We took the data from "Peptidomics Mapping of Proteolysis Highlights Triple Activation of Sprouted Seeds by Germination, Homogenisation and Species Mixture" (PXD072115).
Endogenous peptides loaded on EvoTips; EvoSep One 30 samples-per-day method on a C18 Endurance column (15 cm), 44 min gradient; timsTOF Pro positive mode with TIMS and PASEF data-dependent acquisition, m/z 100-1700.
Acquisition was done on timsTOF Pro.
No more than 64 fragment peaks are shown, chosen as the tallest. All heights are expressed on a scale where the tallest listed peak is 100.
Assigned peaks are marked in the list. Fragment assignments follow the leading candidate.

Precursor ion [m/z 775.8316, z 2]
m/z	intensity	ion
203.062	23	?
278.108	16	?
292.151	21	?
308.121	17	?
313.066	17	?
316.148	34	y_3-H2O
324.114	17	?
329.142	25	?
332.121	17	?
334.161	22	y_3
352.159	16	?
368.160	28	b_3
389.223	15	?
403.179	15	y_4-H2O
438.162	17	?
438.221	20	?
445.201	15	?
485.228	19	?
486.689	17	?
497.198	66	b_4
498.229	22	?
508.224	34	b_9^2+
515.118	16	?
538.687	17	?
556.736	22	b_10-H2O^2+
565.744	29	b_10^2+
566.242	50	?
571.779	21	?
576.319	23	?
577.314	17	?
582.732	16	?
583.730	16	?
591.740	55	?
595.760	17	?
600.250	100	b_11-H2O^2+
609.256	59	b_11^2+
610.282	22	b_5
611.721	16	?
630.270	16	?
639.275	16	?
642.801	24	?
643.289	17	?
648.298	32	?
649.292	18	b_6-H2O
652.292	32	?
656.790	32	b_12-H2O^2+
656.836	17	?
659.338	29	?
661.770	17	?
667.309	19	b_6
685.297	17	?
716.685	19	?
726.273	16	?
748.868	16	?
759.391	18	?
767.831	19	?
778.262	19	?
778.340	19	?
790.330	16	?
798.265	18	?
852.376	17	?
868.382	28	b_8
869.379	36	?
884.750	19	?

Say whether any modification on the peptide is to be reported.
The answer is no.

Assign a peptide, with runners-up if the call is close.
ETHELGSNFDSLSD
Confidence: 99%

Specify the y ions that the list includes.
y3.

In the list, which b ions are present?
b3, b4, b5, b6, b8, b9, b10 and b11.